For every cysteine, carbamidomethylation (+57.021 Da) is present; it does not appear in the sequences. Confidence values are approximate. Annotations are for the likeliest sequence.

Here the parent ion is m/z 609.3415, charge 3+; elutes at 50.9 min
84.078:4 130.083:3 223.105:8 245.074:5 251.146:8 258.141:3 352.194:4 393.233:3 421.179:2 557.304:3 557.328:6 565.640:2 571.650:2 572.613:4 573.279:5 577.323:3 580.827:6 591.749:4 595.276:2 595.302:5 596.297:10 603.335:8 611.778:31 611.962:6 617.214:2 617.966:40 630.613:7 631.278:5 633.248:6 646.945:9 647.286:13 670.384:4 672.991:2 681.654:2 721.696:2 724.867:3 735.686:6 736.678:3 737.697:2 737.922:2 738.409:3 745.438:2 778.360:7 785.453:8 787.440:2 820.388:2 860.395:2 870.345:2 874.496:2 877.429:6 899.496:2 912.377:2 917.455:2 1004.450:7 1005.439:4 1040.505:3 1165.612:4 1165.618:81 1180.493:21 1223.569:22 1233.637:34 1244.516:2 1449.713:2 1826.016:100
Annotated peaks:
y7	745.438
y8	874.496
y11	1165.618
y14^2+	737.922
b2	251.146
b3	352.194
y1-17	130.083
y2-18	258.141
prec-18^3+	603.335
prec	1826.016
Peptide call: LHTPIVPGHEVSGIIEK, 90%
Mods: none
Elemental formula: C83H136N22O24
Calculated monoisotopic mass: 1825.0098 Da
Mass error: -3.9 ppm
Explained intensity: 37%
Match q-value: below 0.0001

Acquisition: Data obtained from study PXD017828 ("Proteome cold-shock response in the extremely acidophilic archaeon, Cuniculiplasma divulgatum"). Taxon: Cuniculiplasma divulgatum. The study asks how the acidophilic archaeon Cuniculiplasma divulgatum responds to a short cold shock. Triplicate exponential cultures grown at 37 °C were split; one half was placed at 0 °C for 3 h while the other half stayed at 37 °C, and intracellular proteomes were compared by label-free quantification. Sample details: strain: S5 (JCM 30642T); material: cells; medium: modified DSMZ medium 88. Protein cleavage by trypsin.